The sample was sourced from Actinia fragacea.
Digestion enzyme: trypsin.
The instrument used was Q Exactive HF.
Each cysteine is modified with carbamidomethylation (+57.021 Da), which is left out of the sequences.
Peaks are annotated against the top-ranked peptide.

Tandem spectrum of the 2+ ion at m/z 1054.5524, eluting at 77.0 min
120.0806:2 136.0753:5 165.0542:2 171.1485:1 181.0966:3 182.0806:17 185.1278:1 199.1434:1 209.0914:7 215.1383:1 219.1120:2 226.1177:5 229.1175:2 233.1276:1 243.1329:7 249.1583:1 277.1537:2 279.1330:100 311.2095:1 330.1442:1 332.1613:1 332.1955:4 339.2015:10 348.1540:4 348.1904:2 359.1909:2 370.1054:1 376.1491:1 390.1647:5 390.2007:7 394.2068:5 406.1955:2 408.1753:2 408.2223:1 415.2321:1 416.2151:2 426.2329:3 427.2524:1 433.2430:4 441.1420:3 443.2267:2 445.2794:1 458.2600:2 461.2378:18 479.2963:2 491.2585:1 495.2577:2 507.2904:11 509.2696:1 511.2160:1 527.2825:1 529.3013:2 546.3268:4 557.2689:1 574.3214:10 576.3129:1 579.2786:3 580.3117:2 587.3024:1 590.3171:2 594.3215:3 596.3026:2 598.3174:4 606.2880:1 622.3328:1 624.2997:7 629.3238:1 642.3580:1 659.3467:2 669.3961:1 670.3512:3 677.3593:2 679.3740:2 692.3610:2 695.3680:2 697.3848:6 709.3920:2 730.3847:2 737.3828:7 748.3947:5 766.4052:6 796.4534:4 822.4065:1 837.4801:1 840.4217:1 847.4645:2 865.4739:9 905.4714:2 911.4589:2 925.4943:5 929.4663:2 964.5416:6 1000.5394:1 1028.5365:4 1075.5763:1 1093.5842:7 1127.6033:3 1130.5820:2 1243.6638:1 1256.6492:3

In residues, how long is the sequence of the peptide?
It contains 19 residues.

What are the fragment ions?
182.0806 = y1 +Y | 279.1330 = y2 +P | 408.1753 = y3 +E | 243.1329 = b2 +LE | 390.2007 = b3 +F | 461.2378 = b4 +A | 574.3214 = b5 +I | 737.3828 = b6 +Y | 905.4714 = b8 +PA | 1130.5820 = b10 +PQ | 1243.6638 = b11 +I | 390.1647 = y3-H2O | 1256.6492 = y12-H2O | 443.2267 = b4-H2O | 215.1383 = a2 | 433.2430 = a4 | 546.3268 = a5 | 709.3920 = a6 | 171.1485 = internal-VV-CO | 185.1278 = internal-AI | 199.1434 = internal-VV | 219.1120 = internal-FA | 226.1177 = internal-PQ | 229.1175 = internal-VE | 249.1583 = internal-IY-CO | 277.1537 = internal-IY | 330.1442 = internal-EFA-H2O | 332.1613 = internal-YPA | 332.1955 = internal-FAI | 339.2015 = internal-PQI | 348.1540 = internal-EFA | 348.1904 = internal-AIY | 359.1909 = internal-STAV | 394.2068 = internal-PAPQ | 426.2329 = internal-PQIS | 495.2577 = internal-FAIY | 507.2904 = internal-PAPQI | 527.2825 = internal-PQIST | 594.3215 = internal-PAPQIS | 598.3174 = internal-PQISTA | 120.0806 = imm F | 136.0753 = imm Y

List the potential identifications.
LEFAIYPAPQISTAVVEPY - almost certain, 99%

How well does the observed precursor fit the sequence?
m/z (calc) = 1054.5512; error = +1.2 ppm.

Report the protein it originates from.
Tubulin alpha chain (LOC116296994, A0A6P8HZX0, Actinia tenebrosa), residues 167 to 185 (shared; other genes: 3).

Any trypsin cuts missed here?
Count: 0.

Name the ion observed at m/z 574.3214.
m/z 574.3214: b5, the first 5 residues (LEFAI), charge 1+.